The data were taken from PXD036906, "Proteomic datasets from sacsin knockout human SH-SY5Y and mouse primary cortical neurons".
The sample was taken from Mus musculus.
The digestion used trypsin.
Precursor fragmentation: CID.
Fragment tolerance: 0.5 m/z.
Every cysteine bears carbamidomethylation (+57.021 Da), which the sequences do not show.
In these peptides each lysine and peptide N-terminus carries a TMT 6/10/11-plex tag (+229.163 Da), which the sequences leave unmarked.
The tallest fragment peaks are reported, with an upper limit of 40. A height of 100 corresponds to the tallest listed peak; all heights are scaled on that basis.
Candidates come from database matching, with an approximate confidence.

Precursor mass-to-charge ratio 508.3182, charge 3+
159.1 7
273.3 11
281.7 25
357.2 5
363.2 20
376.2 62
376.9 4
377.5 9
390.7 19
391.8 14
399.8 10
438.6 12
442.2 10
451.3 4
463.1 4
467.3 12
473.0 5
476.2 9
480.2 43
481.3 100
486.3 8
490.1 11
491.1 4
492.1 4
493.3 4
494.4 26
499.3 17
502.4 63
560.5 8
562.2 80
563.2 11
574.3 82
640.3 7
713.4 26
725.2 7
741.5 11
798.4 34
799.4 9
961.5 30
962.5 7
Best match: LLLATGYWK, high, 99%
Molecular formula: C69[13C]8H121N13[15N]2O16
From protein: Tubulin--tyrosine ligase (Ttl, P38585)
Position in protein: 20-28
Precursor neutral mass: 1521.933 Da
Order not fixed by the main ion series: L1-A4
Fragment annotation:
159.1  immonium W
281.7  y2 2+
363.2  y3 2+
376.2  y1
390.7  b6-H2O 2+
399.8  b6 2+
442.2  y5 2+
481.3  b7 2+
502.4  parent-H2O 3+
562.2  y2
563.2  y2 isotope
574.3  b8 2+
640.3  b4
725.2  y3
741.5  b5
798.4  b6
799.4  b6 isotope
961.5  b7
962.5  b7 isotope